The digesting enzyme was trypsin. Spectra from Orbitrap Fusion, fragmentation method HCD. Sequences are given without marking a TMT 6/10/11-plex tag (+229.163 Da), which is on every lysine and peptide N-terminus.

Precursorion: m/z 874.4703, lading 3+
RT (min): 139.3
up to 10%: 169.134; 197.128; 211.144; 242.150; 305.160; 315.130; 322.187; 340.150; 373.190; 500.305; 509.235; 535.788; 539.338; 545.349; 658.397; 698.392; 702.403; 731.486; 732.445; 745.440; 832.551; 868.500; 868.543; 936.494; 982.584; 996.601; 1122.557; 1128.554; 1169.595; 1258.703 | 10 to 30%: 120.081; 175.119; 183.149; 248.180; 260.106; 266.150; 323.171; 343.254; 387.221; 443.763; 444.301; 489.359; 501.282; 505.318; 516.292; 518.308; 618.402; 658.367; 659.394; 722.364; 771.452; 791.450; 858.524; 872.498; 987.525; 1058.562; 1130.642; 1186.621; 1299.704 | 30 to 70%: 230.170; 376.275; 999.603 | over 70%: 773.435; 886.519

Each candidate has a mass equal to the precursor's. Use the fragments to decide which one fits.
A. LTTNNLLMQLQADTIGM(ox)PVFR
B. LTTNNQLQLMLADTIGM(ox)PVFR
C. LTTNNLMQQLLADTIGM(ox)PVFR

Candidate A: LTTNNLLMQLQADTIGM(ox)PVFR. Number of matched b and y ions: 15 for A, 11 for B and 12 for C.

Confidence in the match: confident
Fragment annotation: 120.081 = F immonium, 169.134 = PV-CO internal, 175.119 = y1, 197.128 = PV internal, 230.170 = tag ion, 242.150 = QL internal, 260.106 = MQ internal, 305.160 = y2-NH3, 315.130 = QAD internal, 322.187 = y2, 343.254 = b1, 373.190 = LMQ internal, 444.301 = b2, 501.282 = y4-NH3, 518.308 = y4, 545.349 = b3, 658.367 = y6-CH4SO, 659.394 = b4, 722.364 = y6, 745.440 = a5, 771.452 = y7-CH4SO, 773.435 = b5, 858.524 = a6, 872.498 = y8-CH4SO, 886.519 = b6, 936.494 = y8, 982.584 = b7-NH3, 987.525 = y9-CH4SO, 999.603 = b7, 1058.562 = y10-CH4SO, 1122.557 = y10, 1130.642 = b8, 1186.621 = y11-CH4SO, 1258.703 = b9, 1299.704 = y12-CH4SO